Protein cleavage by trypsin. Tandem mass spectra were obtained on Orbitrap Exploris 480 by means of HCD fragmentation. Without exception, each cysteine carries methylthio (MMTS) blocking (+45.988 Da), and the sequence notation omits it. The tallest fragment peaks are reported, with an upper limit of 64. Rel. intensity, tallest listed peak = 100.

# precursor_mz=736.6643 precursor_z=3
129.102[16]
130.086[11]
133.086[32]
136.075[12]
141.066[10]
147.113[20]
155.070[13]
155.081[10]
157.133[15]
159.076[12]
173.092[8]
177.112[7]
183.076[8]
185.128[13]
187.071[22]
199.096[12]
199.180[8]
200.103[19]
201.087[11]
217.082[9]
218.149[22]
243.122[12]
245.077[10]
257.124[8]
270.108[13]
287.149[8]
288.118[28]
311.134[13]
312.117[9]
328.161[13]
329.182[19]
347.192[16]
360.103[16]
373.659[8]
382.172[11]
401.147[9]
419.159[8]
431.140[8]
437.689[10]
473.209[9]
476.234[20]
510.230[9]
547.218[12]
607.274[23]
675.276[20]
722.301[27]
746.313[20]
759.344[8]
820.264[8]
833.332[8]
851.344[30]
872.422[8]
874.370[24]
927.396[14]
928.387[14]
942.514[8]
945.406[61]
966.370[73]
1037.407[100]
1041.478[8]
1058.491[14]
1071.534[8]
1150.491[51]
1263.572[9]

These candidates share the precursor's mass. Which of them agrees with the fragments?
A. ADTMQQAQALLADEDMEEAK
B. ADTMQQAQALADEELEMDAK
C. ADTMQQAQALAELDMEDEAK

Chosen: A (ADTMQQAQALLADEDMEEAK). Match counts for b and y ions: 20 for A, 13 for B and 15 for C.

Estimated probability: 99%
Annotated peaks: 129.102 y1-18, 130.086 y1-17, 147.113 y1, 157.133 internal AL-28, 159.076 a2, 173.092 internal EA-28, 183.076 internal EA-18, 185.128 internal AL, 187.071 b2, 200.103 internal QA, 201.087 internal EA, 217.082 internal DT, 218.149 y2, 245.077 internal DE, 257.124 internal QQ, 270.108 b3-18, 288.118 b3, 328.161 internal QQA, 329.182 y3-18, 347.192 y3, 360.103 internal DED, 401.147 b4-18, 419.159 b4, 431.140 internal ADED, 476.234 y4, 547.218 b5, 607.274 y5, 675.276 b6, 722.301 y6, 746.313 b7, 833.332 y7-18, 851.344 y7, 874.370 b8, 927.396 b9-18, 928.387 b9-17, 945.406 b9, 966.370 y8, 1037.407 y9, 1058.491 b10, 1150.491 y10, 1263.572 y11